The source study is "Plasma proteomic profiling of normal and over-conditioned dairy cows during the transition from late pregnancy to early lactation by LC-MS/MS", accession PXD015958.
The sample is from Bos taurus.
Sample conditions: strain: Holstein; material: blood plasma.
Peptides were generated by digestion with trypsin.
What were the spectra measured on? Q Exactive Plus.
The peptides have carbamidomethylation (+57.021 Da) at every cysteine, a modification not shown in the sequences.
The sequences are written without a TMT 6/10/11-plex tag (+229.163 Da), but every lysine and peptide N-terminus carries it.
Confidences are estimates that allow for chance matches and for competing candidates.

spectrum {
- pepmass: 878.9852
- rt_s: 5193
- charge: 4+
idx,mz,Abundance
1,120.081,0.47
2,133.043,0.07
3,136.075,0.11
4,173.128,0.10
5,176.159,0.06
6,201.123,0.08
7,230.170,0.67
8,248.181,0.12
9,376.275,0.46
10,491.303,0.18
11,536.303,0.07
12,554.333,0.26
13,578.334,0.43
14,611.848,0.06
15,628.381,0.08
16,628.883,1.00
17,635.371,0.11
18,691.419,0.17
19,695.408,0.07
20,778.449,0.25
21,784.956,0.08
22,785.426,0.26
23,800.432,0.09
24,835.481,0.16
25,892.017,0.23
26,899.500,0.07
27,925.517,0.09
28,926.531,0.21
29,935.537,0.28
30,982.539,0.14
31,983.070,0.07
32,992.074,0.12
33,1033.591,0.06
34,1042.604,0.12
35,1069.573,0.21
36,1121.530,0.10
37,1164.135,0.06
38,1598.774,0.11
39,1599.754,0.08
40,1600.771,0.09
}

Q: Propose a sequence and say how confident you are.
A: ESGPSLVKPSQTLSLTCTVSGFSLSDK (confident)

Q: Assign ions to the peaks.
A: 628.883 b8++, 230.170 intact tag, 120.081 immonium F, 376.275 y1, 578.334 y3, 935.537 b14++, 778.449 y5, 892.017 b13++, 926.531 b14-H2O++, 1069.573 y8, 491.303 y2, 691.419 y4, 835.481 b12++, 982.539 y7, 1042.604 b16++, 992.074 b15++, 173.128 SL-CO internal, 800.432 b6, 925.517 y6, 784.956 b11++, 201.123 SL internal, 133.043 immonium C(cam), 983.070 b15-H2O++, 899.500 b7, 1164.135 b18-H2O++, 1033.591 b16-H2O++

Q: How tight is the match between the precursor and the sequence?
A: m/z calculated: 878.9836. Resulting error: +1.8 ppm.

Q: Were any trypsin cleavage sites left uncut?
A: There are none.

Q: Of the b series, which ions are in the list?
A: b6, b7, b8, b11, b12, b13, b14, b15 and b16.

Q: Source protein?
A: Ig heavy chain variable region (A0A6B9SF17), residues 6 to 32; number of other genes with the same peptide: 1.